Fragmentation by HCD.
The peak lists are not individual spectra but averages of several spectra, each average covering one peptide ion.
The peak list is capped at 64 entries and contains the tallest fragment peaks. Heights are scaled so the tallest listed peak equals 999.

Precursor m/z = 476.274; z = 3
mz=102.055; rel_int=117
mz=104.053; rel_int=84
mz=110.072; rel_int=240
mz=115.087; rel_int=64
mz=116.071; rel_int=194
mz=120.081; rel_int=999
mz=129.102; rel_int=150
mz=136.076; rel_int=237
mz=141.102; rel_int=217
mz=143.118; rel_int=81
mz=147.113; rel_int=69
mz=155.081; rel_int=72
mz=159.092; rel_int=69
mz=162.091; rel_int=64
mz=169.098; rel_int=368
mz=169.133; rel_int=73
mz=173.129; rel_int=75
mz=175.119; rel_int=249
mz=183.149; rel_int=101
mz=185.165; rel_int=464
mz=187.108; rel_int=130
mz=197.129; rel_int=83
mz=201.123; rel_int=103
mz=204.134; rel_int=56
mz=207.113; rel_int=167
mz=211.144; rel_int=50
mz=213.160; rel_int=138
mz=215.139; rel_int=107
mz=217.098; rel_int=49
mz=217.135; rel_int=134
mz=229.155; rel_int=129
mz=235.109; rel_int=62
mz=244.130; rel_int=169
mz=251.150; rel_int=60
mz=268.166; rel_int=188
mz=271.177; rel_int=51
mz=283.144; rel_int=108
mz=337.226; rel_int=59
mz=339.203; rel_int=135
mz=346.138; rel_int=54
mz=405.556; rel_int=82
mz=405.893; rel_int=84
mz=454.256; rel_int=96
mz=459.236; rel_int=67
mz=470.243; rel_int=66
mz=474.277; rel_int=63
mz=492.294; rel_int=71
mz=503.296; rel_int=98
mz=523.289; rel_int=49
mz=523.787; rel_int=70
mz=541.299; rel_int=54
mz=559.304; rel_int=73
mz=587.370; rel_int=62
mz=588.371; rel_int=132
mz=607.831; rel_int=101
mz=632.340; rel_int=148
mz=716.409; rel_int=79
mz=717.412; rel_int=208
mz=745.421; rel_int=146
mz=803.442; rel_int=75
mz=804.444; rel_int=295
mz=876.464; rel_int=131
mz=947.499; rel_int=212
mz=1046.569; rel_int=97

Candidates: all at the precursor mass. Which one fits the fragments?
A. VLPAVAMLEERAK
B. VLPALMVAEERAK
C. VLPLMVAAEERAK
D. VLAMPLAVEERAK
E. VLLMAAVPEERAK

The peptide is VLPAVAMLEERAK (A). Matched b and y ions stand at 11 for A, 8 for B, 6 for C, 5 for D and 5 for E.

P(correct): 99%
Explained peaks: imm. E 102.055, imm. M 104.053, y1-H2O 129.102, y1 147.113, a2 185.165, y2-NH3 201.123, b2 213.160, int(PAV) 268.166, int(PAVA) 339.203, y11^3 405.556, y11^3 M+1 405.893, int(PAVAM) 470.243, y4 503.296, y9^2 523.787, y10^2 559.304, y11^2 607.831, y5 632.340, y6 745.421, y7 876.464, y8 947.499, y9 1046.569